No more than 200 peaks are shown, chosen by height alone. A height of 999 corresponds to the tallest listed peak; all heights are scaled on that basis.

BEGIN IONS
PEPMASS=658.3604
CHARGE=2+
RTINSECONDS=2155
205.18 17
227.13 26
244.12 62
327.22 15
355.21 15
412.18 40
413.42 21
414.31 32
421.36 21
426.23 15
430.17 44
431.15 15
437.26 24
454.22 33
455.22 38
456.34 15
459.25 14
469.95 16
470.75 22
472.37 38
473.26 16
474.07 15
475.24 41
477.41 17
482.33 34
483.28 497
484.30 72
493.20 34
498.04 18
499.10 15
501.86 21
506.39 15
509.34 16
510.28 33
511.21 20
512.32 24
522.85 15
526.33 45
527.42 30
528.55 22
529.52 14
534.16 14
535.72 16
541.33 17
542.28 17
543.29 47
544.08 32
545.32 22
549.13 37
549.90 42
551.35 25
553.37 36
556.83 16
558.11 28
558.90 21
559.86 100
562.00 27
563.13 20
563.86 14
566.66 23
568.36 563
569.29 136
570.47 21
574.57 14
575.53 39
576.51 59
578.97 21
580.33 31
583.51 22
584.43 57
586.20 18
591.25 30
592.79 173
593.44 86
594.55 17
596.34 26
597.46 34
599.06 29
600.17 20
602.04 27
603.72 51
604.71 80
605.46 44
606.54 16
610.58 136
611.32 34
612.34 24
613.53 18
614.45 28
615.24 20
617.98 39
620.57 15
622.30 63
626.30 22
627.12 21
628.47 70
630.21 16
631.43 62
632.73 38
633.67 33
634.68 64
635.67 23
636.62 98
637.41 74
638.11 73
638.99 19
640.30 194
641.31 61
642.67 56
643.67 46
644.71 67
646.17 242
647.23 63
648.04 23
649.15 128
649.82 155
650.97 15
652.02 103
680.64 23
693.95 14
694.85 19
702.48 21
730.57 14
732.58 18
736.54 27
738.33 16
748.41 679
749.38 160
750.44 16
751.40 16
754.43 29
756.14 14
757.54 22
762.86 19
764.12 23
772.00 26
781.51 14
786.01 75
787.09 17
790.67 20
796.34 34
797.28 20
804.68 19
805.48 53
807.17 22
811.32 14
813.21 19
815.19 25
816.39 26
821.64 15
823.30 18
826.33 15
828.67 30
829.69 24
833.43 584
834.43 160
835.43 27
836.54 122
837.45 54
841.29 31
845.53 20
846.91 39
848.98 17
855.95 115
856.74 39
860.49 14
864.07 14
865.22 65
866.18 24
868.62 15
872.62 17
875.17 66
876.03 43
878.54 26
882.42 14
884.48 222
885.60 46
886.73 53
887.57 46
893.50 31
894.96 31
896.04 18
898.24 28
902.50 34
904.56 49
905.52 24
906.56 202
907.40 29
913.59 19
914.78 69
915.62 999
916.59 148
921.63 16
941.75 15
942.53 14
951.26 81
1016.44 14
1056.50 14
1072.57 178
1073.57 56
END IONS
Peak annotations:
y4	414.31
y6	568.36
y9	833.43
y10	904.56
y12	1072.57
b2	244.12
b4	412.18
b5	483.28
b6	580.33
b8	748.41
b10	902.50
b13++	592.79
y5-NH3	454.22
y7-NH3	622.30
y9-NH3	816.39
b2-NH3	227.13
b10-H2O	884.48
b5 13C	484.30
y6 13C	569.29
b8 13C	749.38
y9 13C	834.43
b10-H2O 13C	885.60
y10 13C	905.52
y12 13C	1073.57
Best candidate: SRPAAPPAPGPGQL
Match probability: 99%
Runners-up: nothing close
Elemental formula: C58H94N18O17
Explained intensity: 35%
Cleavages seen: 7 of 13
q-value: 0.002
Protein match: Synaptic vesicle membrane protein VAT-1 homolog (VAT1, Q99536)
Residues: 66-79
Precursor neutral mass: 1314.706 Da

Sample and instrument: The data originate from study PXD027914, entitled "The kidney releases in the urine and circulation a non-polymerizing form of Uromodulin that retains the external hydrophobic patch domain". Source organism: Homo sapiens. Conditions of this sample: method: Orbitrap Fusion Lumos, chymotrypsin digest, CID. Protease used: chymotrypsin. Fragmentation | CID. Expect fragment mass errors of up to 0.5 m/z.